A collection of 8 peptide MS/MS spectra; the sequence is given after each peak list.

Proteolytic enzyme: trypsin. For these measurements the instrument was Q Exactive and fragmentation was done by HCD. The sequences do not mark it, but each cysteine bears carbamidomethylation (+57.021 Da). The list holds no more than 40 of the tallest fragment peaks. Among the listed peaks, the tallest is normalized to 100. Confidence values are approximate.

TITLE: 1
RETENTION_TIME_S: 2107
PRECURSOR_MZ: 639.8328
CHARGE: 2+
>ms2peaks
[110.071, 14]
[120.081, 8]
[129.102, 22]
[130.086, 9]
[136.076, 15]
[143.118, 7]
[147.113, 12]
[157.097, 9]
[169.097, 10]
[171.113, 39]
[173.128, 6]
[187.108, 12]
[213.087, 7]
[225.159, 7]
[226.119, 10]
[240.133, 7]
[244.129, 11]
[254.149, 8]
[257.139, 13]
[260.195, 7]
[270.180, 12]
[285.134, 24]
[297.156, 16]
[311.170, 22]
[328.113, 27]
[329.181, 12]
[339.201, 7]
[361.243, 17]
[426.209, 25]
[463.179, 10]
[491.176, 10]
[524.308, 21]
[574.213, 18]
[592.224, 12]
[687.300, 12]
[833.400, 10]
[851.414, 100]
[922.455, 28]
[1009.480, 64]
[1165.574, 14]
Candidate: LGVSAPDDYTLK (0.99)
Modified residues: none | Monoisotopic mass: 1277.6503 Da | Precursor mass error: +0.6 ppm | Observed mass: 1277.651 Da
Explained peaks: 147.113 -> y_1, 260.195 -> y_2, 361.243 -> y_3, 524.308 -> y_4, 851.414 -> y_7, 426.209 -> y_7^2, 922.455 -> y_8, 1009.480 -> y_9, 1165.574 -> y_11, 171.113 -> b_2, 270.180 -> b_3, 129.102 -> y_1-18, 130.086 -> y_1-17, 833.400 -> y_7-18, 339.201 -> b_4-18, 143.118 -> a_2, 157.097 -> int GV, 169.097 -> int AP, 187.108 -> int VS, 213.087 -> int PD, 226.119 -> int GVS-18, 244.129 -> int GVS, 328.113 -> int PDD, 491.176 -> int PDDY, 592.224 -> int PDDYT, 136.076 -> Y immonium

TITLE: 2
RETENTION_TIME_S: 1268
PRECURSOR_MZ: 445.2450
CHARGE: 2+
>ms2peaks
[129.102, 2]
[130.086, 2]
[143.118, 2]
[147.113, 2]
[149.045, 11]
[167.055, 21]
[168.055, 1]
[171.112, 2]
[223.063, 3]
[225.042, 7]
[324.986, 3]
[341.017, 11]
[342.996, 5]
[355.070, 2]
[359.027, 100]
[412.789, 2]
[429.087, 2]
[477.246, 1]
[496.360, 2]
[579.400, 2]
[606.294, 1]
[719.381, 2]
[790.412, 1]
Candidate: GLLEACVK (0.90)
Modified residues: only the fixed ones | Monoisotopic mass: 888.4739 Da | Precursor mass error: +1.7 ppm | From protein: Patatin-like phospholipase domain-containing protein (BJF96_g3341, A0A2J8C8U3) | Protein positions: 311-318 | Species: Verticillium dahliae | Observed mass: 888.475 Da
Explained peaks: 147.113 -> y_1, 477.246 -> y_4, 606.294 -> y_5, 719.381 -> y_6, 171.112 -> b_2, 129.102 -> y_1-18, 130.086 -> y_1-17, 143.118 -> a_2

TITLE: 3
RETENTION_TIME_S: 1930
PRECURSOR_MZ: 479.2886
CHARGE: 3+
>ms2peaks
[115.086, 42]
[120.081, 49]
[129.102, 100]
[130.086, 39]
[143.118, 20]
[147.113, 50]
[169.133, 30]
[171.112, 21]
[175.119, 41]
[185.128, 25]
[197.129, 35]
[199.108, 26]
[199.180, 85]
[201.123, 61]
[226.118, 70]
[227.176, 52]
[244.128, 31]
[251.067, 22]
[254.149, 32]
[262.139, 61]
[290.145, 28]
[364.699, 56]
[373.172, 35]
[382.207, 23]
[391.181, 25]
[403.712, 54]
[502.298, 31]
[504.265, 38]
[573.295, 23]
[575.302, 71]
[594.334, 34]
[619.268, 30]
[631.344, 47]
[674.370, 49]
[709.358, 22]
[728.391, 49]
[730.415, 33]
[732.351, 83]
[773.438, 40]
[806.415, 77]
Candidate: IKPQPVVVALEDK (0.99)
Modified residues: none | Monoisotopic mass: 1434.8446 Da | Precursor mass error: -0.4 ppm | Observed mass: 1434.844 Da
Explained peaks: 147.113 -> y_1, 262.139 -> y_2, 391.181 -> y_3, 504.265 -> y_4, 575.302 -> y_5, 674.370 -> y_6, 773.438 -> y_7, 129.102 -> y_1-18, 130.086 -> y_1-17, 244.128 -> y_2-18, 373.172 -> y_3-18

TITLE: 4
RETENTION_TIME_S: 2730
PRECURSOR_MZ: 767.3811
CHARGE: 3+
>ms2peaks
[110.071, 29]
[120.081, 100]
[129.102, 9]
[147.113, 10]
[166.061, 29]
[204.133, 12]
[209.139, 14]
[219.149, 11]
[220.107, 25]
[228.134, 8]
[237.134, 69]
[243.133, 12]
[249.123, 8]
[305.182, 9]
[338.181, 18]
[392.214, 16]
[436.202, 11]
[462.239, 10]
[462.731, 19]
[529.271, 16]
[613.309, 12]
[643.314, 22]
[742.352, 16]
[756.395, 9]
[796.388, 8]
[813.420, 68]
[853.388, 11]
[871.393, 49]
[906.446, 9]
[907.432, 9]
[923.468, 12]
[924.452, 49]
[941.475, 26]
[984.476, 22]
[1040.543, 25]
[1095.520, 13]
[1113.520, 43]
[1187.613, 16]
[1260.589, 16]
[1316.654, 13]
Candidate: VHTFQEEIEFVQGLNHSTGK (0.99)
Modified residues: none | Monoisotopic mass: 2299.1233 Da | Precursor mass error: -0.8 ppm | Observed mass: 2299.121 Da
Explained peaks: 147.113 -> y_1, 204.133 -> y_2, 305.182 -> y_3, 392.214 -> y_4, 529.271 -> y_5, 643.314 -> y_6, 756.395 -> y_7, 813.420 -> y_8, 941.475 -> y_9, 1040.543 -> y_10, 1187.613 -> y_11, 1316.654 -> y_12, 237.134 -> b_2, 338.181 -> b_3, 613.309 -> b_5, 742.352 -> b_6, 871.393 -> b_7, 436.202 -> b_7^2, 984.476 -> b_8, 1113.520 -> b_9, 1260.589 -> b_10, 129.102 -> y_1-18, 796.388 -> y_8-17, 923.468 -> y_9-18, 924.452 -> y_9-17, 462.239 -> y_9-18^2, 462.731 -> y_9-17^2, 853.388 -> b_7-18, 209.139 -> a_2, 228.134 -> int VQ, 243.133 -> int EI, 249.123 -> int TF, 110.071 -> H immonium, 120.081 -> F immonium

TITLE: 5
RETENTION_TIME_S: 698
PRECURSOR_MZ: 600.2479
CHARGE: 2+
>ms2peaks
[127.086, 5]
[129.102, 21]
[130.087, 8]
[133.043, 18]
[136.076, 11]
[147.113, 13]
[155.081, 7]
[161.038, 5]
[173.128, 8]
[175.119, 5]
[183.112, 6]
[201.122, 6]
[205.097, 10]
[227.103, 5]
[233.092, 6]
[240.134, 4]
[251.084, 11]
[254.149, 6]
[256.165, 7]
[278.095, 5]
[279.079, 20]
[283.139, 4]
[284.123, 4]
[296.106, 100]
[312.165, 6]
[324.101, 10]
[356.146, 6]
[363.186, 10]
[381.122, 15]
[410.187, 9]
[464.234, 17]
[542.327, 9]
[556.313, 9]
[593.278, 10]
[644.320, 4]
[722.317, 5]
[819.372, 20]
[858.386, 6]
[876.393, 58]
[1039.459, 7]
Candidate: CYGPEETSEK (0.99)
Modified residues: only the fixed ones | Monoisotopic mass: 1198.4812 Da | Precursor mass error: +0.0 ppm | Observed mass: 1198.481 Da
Explained peaks: 147.113 -> y_1, 363.186 -> y_3, 464.234 -> y_4, 593.278 -> y_5, 722.317 -> y_6, 819.372 -> y_7, 410.187 -> y_7^2, 876.393 -> y_8, 1039.459 -> y_9, 324.101 -> b_2, 381.122 -> b_3, 129.102 -> y_1-18, 130.087 -> y_1-17, 858.386 -> y_8-18, 133.043 -> a_1, 296.106 -> a_2, 127.086 -> int GP-28, 155.081 -> int GP, 227.103 -> int PE, 284.123 -> int GPE, 356.146 -> int PEE, 136.076 -> Y immonium

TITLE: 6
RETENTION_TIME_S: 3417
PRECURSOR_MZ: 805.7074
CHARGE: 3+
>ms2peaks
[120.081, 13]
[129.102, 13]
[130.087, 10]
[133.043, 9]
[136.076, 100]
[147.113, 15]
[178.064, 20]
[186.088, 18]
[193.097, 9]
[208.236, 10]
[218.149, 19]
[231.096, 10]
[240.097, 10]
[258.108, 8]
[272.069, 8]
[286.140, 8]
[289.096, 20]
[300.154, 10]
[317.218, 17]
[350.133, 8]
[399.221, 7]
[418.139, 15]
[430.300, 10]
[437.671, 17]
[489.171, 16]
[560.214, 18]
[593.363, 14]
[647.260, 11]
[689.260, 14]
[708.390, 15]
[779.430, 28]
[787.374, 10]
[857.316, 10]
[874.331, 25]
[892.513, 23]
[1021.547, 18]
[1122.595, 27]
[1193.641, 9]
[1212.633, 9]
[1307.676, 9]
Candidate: CQEAAEQGYANATELADYLVAK (0.99)
Modified residues: only the fixed ones | Monoisotopic mass: 2414.1060 Da | Precursor mass error: -2.3 ppm | Observed mass: 2414.100 Da
Explained peaks: 147.113 -> y_1, 218.149 -> y_2, 317.218 -> y_3, 430.300 -> y_4, 593.363 -> y_5, 708.390 -> y_6, 779.430 -> y_7, 892.513 -> y_8, 1021.547 -> y_9, 1122.595 -> y_10, 1193.641 -> y_11, 1307.676 -> y_12, 289.096 -> b_2, 418.139 -> b_3, 489.171 -> b_4, 560.214 -> b_5, 689.260 -> b_6, 874.331 -> b_8, 129.102 -> y_1-18, 130.087 -> y_1-17, 272.069 -> b_2-17, 857.316 -> b_8-17, 133.043 -> a_1, 186.088 -> int QG, 231.096 -> int TE, 240.097 -> int QE-18, 258.108 -> int QE, 300.154 -> int LAD, 350.133 -> int ADY, 136.076 -> Y immonium

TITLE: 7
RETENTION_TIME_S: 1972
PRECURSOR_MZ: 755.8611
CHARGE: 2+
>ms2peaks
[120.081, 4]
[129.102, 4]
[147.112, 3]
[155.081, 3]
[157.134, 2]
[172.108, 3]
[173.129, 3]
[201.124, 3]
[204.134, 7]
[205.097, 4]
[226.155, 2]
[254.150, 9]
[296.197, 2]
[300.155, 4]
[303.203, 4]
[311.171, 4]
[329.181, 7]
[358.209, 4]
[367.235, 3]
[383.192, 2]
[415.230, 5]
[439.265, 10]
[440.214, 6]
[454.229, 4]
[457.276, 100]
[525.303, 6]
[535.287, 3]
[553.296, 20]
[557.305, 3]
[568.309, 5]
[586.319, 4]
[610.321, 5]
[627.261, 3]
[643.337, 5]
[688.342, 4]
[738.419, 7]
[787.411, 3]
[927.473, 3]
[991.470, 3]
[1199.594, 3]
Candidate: FGVSEGM[+15.9949]VMAAGPGGK (0.90)
Modified residues: oxidation on M7 | Monoisotopic mass: 1509.6956 Da | Precursor mass error: +8.0 ppm | Observed mass: 1509.708 Da
Explained peaks: 147.112 -> y_1, 204.134 -> y_2, 358.209 -> y_4, 415.230 -> y_5, 557.305 -> y_7, 688.342 -> y_8, 787.411 -> y_9, 991.470 -> y_11, 205.097 -> b_2, 129.102 -> y_1-18, 927.473 -> y_11-64, 120.081 -> F immonium

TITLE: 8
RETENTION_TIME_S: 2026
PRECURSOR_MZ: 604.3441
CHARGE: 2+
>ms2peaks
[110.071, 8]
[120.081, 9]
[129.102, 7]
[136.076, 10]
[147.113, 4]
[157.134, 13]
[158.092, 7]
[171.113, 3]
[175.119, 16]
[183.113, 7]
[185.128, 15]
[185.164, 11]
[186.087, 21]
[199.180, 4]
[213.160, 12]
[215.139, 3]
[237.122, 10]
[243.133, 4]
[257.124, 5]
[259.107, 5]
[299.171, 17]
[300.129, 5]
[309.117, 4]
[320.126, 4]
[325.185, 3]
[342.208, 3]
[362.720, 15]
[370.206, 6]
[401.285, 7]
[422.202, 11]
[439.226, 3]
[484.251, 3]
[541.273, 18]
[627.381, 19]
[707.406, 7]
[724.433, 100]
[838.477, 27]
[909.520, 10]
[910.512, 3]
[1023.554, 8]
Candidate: LANANPPELLR (0.99)
Modified residues: none | Monoisotopic mass: 1206.6721 Da | Precursor mass error: +1.3 ppm | Observed mass: 1206.674 Da
Explained peaks: 175.119 -> y_1, 401.285 -> y_3, 627.381 -> y_5, 724.433 -> y_6, 362.720 -> y_6^2, 838.477 -> y_7, 909.520 -> y_8, 1023.554 -> y_9, 185.128 -> b_2, 299.171 -> b_3, 370.206 -> b_4, 484.251 -> b_5, 158.092 -> y_1-17, 707.406 -> y_6-17, 157.134 -> a_2, 186.087 -> int AN, 215.139 -> int EL-28, 243.133 -> int EL, 257.124 -> int ANA, 300.129 -> int NAN